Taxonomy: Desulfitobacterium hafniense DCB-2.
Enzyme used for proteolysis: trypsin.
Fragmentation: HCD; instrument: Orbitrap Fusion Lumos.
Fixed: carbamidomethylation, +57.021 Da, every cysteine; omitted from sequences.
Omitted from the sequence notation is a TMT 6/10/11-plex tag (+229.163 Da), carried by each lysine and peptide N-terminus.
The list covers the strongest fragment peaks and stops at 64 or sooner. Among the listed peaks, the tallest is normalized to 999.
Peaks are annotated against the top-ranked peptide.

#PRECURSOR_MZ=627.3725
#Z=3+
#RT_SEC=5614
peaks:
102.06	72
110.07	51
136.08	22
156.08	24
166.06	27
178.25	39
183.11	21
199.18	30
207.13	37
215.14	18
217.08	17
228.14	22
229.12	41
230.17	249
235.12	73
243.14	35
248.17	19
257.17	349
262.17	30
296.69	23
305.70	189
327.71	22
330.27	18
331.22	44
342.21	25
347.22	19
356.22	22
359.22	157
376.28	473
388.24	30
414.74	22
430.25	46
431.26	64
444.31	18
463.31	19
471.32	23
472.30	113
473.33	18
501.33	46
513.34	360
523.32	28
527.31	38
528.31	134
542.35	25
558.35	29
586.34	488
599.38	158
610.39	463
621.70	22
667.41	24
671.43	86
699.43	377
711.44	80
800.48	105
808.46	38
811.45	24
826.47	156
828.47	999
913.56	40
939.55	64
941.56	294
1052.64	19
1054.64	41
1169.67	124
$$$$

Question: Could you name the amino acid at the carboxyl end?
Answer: The residue is lysine (K).

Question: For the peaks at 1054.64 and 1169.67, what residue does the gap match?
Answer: Between the peaks lies a gap of 115.03, matching aspartate (D), for which the residue mass is 115.03.

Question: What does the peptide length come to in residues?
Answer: Number of residues: 12.

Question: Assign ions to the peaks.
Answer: [(376.28, "y1+"), (513.34, "y2+"), (257.17, "y2++"), (610.39, "y3+"), (305.70, "y3++"), (711.44, "y4+"), (356.22, "y4++"), (826.47, "y5+"), (939.55, "y6+"), (1052.64, "y7+"), (359.22, "b1+"), (472.30, "b2+"), (586.34, "b3+"), (699.43, "b4+"), (828.47, "b5+"), (941.56, "b6+"), (1054.64, "b7+"), (1169.67, "b8+"), (347.22, "y4-H2O++"), (808.46, "y5-H2O+"), (811.45, "b5-NH3+"), (331.22, "a1+"), (444.31, "a2+"), (558.35, "a3+"), (671.43, "a4+"), (800.48, "a5+"), (913.56, "a6+"), (621.70, "precursor-NH3+++"), (207.13, "internal-PH-CO"), (215.14, "internal-LE-CO"), (217.08, "internal-DT"), (228.14, "internal-LN"), (229.12, "internal-ID"), (235.12, "internal-PH"), (243.14, "internal-LE"), (342.21, "internal-IID"), (102.06, "Imm-E"), (110.07, "Imm-H"), (230.17, "tag ion")]

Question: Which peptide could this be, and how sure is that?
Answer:
#1 ELNLEIIDTPHK: 99%

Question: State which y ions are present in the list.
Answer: y1, y2, y3, y4, y5, y6 and y7.

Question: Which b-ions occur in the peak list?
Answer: b1, b2, b3, b4, b5, b6, b7 and b8.

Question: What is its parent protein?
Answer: YgjP-like metallopeptidase domain-containing protein (Dhaf_0373, B8G1R7), residues 88 to 99.